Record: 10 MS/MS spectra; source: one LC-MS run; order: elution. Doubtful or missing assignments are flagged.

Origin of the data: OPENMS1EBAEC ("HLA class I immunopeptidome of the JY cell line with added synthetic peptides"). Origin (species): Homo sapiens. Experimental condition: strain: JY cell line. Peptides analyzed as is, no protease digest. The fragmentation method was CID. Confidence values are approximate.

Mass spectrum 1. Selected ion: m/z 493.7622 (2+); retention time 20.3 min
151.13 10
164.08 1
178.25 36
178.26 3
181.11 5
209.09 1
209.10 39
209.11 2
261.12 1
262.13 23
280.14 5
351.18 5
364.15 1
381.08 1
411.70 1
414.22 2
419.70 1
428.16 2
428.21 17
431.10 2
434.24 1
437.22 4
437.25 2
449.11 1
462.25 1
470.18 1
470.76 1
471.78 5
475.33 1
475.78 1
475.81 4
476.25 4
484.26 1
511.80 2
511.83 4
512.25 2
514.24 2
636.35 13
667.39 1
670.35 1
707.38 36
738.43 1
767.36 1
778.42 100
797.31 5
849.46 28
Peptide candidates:
1. HAAAYRNAL: 0.99
Elemental formula: C43H67N15O12 | Precursor mass error: +0.5 ppm | From protein: Cytochrome b-c1 complex subunit 2, mitochondrial (UQCRC2, P22695) | Position in protein: 178-186
Fragment ions: 778.42: y7, 209.10: b2, 707.38: y6, 849.46: y8, 262.13: b3-H2O, 428.21: b8 2+, 636.35: y5, 280.14: b3, 181.11: a2, 351.18: b4, 514.24: b5, 670.35: b6, 767.36: b7-NH3, 419.70: b8-NH3 2+

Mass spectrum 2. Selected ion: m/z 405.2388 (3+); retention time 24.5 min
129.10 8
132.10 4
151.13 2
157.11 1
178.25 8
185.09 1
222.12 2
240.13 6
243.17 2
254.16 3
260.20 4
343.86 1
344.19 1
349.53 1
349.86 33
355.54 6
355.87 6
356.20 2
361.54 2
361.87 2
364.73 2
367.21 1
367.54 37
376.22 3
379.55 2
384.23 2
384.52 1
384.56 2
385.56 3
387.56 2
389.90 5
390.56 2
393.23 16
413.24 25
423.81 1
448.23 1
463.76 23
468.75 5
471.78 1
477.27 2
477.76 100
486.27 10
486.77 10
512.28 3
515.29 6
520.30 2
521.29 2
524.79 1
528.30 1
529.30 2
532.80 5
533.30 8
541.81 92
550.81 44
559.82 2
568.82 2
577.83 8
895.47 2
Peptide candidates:
1. RPRLTSNEKL: 0.99
Elemental formula: C51H92N18O16 | Precursor mass error: +0.6 ppm | From protein: Trafficking protein particle complex subunit 4 (TRAPPC4, Q9Y296) | Position in protein: 100-109
Fragment ions: 477.76: b8 2+, 541.81: b9 2+, 413.24: b7 2+, 393.23: b3-NH3, 533.30: b9-NH3 2+, 468.75: b8-H2O 2+, 532.80: b9-H2O 2+, 260.20: y2, 132.10: y1, 254.16: b2, 529.30: y9 2+, 520.30: y9-H2O 2+, 243.17: y2-NH3

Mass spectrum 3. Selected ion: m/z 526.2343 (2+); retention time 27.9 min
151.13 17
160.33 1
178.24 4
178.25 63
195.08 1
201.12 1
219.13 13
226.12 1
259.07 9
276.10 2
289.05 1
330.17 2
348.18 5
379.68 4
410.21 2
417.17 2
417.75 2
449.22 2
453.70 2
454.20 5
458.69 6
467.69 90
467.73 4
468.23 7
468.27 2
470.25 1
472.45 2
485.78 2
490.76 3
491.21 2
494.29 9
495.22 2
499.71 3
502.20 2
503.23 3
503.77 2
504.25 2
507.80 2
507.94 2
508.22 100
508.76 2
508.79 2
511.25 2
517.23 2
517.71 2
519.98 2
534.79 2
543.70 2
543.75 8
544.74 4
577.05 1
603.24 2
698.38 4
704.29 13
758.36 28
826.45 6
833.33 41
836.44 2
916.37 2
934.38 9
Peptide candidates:
1. QM[Oxidation]PETTETV: 0.99
Elemental formula: C42H70N10O19S | Precursor mass error: +0.1 ppm | From protein: HLA class II histocompatibility antigen, DP alpha 1 chain (HLA-DPA1, P20036) | Position in protein: 216-224
Fragment ions: 833.33: b7, 758.36: y7-H2O, 704.29: b6, 219.13: y2, 259.07: b2-NH3, 934.38: b8, 348.18: y3, 330.17: y3-H2O, 916.37: b8-H2O, 603.24: b5, 502.20: b4, 517.23: parent-H2O 2+, 449.22: y4, 276.10: b2, 201.12: y2-H2O

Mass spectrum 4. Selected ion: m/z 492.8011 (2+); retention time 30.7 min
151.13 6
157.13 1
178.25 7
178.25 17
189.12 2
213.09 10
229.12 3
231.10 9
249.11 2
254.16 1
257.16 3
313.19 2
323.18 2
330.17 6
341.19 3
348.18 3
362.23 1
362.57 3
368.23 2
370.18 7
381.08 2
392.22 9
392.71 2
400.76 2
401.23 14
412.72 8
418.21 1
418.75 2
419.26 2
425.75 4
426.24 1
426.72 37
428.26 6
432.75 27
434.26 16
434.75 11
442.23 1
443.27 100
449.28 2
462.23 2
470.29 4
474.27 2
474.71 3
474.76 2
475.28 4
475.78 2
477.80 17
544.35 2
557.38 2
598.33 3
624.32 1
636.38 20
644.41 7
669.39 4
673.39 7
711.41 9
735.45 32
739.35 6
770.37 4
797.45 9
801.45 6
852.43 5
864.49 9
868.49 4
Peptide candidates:
1. SPRSGLIRV: 0.90
Elemental formula: C42H77N15O12 | Precursor mass error: +0.0 ppm | From protein: Glycine--tRNA ligase (GARS1, P41250) | Position in protein: 335-343
Fragment ions: 434.26: b8 2+, 711.41: b7, 644.41: y6, 425.75: b8-NH3 2+, 598.33: b6, 341.19: b3, 257.16: y2-NH3, 557.38: y5, 449.28: y8 2+, 323.18: b3-H2O, 400.76: y7 2+
Another precursor seems to contribute: ALQEKVQAV (2+), giving 189.12: y2, 313.19: b3, 442.23: b4, 544.35: y5, 669.39: b6, 673.39: y6, 797.45: b7, 801.45: y7, 868.49: b8

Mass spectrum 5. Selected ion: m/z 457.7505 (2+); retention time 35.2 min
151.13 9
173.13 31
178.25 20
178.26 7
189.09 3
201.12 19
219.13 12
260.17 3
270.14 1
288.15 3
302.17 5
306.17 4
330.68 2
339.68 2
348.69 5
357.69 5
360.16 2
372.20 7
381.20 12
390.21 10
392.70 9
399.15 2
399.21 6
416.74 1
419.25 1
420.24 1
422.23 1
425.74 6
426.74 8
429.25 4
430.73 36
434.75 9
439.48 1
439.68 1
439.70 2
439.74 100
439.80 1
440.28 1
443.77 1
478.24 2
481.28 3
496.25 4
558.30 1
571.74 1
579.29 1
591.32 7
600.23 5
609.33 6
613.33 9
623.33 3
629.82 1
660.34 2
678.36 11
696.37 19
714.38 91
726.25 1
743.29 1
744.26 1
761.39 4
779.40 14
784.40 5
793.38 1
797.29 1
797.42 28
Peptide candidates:
1. SLTGHISTV: 0.99
Elemental formula: C39H67N11O14 | Precursor mass error: -0.5 ppm | From protein: Pleiotropic regulator 1 (PLRG1, O43660) | Position in protein: 241-249
Fragment ions: 714.38: y7, 173.13: a2, 797.42: b8, 201.12: b2, 696.37: b7, 779.40: b8-H2O, 219.13: y2, 678.36: b7-H2O, 390.21: b8-H2O 2+, 613.33: y6, 591.32: b6-H2O, 399.21: b8 2+, 609.33: b6, 302.17: b3, 348.69: b7 2+, 357.69: y7 2+, 496.25: b5, 306.17: y3, 189.09: internal ST, 288.15: y3-H2O, 478.24: b5-H2O, 339.68: b7-H2O 2+, 419.25: y4

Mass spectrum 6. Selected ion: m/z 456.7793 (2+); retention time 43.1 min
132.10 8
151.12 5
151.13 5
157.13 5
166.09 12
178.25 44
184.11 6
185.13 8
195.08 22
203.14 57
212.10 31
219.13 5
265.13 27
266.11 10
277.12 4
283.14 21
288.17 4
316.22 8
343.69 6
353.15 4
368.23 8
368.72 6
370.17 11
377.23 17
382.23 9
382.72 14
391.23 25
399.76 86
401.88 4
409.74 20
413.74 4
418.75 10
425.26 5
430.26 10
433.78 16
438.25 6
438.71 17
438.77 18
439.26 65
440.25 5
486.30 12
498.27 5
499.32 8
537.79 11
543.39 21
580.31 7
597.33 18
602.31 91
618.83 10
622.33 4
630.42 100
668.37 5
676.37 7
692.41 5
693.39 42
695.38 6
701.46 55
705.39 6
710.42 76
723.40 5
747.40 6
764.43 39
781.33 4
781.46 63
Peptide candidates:
1. NPASKVIAL: 0.99
Elemental formula: C41H73N11O12 | Precursor mass error: +0.0 ppm
Fragment ions: 630.42: y6, 399.76: y8 2+, 710.42: b7, 781.46: b8, 203.14: y2, 701.46: y7, 693.39: b7-NH3, 764.43: b8-NH3, 212.10: b2, 265.13: b3-H2O, 391.23: b8 2+, 195.08: b2-NH3, 283.14: b3, 543.39: y5, 597.33: b6, 382.72: b8-NH3 2+, 370.17: b4, 266.11: b3-NH3, 382.23: b8-H2O 2+, 132.10: y1, 316.22: y3, 185.13: y2-H2O, 580.31: b6-NH3, 184.11: a2, 692.41: b7-H2O, 498.27: b5, 353.15: b4-NH3

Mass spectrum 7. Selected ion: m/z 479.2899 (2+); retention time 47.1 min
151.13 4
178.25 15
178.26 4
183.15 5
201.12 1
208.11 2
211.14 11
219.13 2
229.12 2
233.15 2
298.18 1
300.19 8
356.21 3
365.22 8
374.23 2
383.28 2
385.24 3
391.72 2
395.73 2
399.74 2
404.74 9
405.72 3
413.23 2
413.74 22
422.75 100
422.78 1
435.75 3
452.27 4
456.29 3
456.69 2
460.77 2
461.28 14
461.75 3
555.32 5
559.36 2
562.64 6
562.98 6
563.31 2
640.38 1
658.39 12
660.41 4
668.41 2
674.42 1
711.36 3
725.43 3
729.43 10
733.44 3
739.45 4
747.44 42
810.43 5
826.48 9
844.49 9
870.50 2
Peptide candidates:
1. LPSTRLGTL: 0.99
Elemental formula: C42H76N12O13 | Precursor mass error: -0.2 ppm | From protein: Staphylococcal nuclease domain-containing protein 1 (SND1, Q7KZF4) | Position in protein: 772-780
Fragment ions: 422.75: y8 2+, 747.44: y7, 413.74: b8 2+, 211.14: b2, 729.43: y7-H2O, 844.49: y8, 826.48: b8, 404.74: b8-H2O 2+, 365.22: y7-H2O 2+, 183.15: a2, 555.32: b5, 660.41: y6, 725.43: b7, 385.24: y4-H2O, 559.36: y5, 668.41: b6, 233.15: y2, 374.23: y7 2+, 298.18: b3

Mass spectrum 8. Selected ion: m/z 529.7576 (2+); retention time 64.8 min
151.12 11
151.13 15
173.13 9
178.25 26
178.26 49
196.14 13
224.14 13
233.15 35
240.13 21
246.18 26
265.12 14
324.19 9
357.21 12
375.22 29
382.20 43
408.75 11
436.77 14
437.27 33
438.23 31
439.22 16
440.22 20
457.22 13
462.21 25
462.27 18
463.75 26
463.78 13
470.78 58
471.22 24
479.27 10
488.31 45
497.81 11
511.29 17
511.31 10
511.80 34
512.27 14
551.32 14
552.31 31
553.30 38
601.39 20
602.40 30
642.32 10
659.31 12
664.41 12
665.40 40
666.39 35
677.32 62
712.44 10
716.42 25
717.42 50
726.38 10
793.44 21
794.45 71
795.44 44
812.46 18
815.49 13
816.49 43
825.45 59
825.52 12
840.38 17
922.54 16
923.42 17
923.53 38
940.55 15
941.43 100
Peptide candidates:
1. SLDTLM[Oxidation]TYV: 0.90
Elemental formula: C46H75N9O17S | Precursor mass error: +0.5 ppm | From protein: Neuroligin-4, Y-linked (NLGN4Y, Q8NFZ3) | Position in protein: 131-139
Fragment ions: 941.43: b8, 677.32: b6, 382.20: y3, 923.42: b8-H2O, 840.38: y7-H2O, 512.27: b5-H2O, 659.31: b6-H2O, 642.32: y5, 173.13: a2
Another precursor seems to contribute: QLVDIIEKV (2+), giving 246.18: y2, 375.22: y3, 488.31: y4, 601.39: y5, 716.42: y6, 815.49: y7

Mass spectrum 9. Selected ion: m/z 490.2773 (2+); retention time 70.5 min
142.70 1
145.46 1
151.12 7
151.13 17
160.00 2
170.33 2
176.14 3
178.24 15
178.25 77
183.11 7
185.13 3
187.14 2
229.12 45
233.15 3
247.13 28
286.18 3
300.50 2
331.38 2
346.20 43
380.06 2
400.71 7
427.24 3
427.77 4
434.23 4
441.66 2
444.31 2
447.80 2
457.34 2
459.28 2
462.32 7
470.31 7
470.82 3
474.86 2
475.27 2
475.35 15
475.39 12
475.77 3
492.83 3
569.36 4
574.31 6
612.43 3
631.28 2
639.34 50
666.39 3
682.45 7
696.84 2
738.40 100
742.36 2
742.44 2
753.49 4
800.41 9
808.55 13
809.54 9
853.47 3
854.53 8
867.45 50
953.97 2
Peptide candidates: none found

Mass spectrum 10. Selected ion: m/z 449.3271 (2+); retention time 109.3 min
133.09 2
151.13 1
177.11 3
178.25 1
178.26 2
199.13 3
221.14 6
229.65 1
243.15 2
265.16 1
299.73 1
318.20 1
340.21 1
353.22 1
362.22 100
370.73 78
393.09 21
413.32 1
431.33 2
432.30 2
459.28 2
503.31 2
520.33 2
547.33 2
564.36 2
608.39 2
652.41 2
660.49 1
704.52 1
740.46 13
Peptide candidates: no peptide assigned